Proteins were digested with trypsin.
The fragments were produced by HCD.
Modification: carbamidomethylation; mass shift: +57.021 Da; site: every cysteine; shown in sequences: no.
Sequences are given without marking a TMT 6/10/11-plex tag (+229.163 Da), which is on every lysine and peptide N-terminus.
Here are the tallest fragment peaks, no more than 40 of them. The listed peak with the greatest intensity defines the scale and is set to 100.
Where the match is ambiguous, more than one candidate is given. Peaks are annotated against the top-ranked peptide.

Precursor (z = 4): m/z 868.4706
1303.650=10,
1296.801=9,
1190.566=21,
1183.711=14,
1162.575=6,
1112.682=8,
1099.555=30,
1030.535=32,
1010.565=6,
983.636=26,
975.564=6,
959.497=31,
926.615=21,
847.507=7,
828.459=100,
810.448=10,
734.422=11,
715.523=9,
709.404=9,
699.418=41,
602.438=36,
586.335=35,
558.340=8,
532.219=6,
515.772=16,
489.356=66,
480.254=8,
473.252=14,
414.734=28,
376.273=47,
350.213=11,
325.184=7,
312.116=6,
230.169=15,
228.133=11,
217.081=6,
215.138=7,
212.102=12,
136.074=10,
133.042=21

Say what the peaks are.
828.459 -> b5 | 489.356 -> y2 | 376.273 -> y1 | 699.418 -> b4 | 602.438 -> y3 | 586.335 -> b3 | 1030.535 -> b7 | 959.497 -> b6 | 983.636 -> y7 | 133.042 -> imm. C(cam) | 1190.566 -> b8 | 926.615 -> y6 | 230.169 -> whole tag | 473.252 -> b2 | 1183.711 -> y9 | 212.102 -> internal-PN | 228.133 -> internal-LN | 1303.650 -> b9 | 810.448 -> b5-H2O | 1296.801 -> y10 | 715.523 -> y4 | 1112.682 -> y8 | 558.340 -> a3 | 325.184 -> internal-PNL | 215.138 -> internal-IT | 1162.575 -> a8 | 217.081 -> internal-TD

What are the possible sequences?
DQIIEMACLITDSDLNILAEGPNLIIK
Posterior probability: 0.99

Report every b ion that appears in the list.
b2, b3, b4, b5, b6, b7, b8 and b9.

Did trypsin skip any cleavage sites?
There are none.

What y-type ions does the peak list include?
y1, y2, y3, y4, y6, y7, y8, y9 and y10.

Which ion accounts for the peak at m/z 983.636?
You are looking at y7 at m/z 983.636, which corresponds to the last 7 residues (GPNLIIK), charge 1+.